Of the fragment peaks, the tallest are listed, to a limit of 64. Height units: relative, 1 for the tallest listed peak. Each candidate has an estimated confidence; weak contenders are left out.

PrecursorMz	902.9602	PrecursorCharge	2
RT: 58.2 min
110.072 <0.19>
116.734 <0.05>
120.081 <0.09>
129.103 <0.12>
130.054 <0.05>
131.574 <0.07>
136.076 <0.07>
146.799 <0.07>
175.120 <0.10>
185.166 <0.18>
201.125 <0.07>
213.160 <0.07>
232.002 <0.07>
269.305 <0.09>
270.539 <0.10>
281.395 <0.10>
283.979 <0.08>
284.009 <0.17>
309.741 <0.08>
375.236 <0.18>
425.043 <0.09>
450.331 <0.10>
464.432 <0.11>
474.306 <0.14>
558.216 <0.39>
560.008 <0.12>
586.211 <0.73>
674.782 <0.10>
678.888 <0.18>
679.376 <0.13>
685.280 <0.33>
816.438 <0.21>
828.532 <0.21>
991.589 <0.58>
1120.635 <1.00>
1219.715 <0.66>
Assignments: 175.120 (y1), 375.236 (y3), 474.306 (y4), 828.532 (y7), 991.589 (y8), 1120.635 (y9), 1219.715 (y10), 678.888 (y11²⁺), 816.438 (y14²⁺), 586.211 (b5), 685.280 (b6), 558.216 (a5), 185.166 (int(LV-CO)), 201.125 (int(VT)), 213.160 (int(LV)), 110.072 (imm. H), 136.076 (imm. Y)
Candidate sequences:
#1 [+42.0106]-MMSGHVEYQILVVTR: very high
Modifications: acetylation on the N-terminus | Formula: C79H129N21O23S2 | Theoretical neutral mass: 1803.9012 Da | Mass error: +2.6 ppm | Protein: HCLS1-binding protein 3 (HS1BP3, Q53T59) | Position in protein: 34-48

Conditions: Sample organism: Homo sapiens. The enzyme used for digestion was trypsin. Acquired with HCD fragmentation.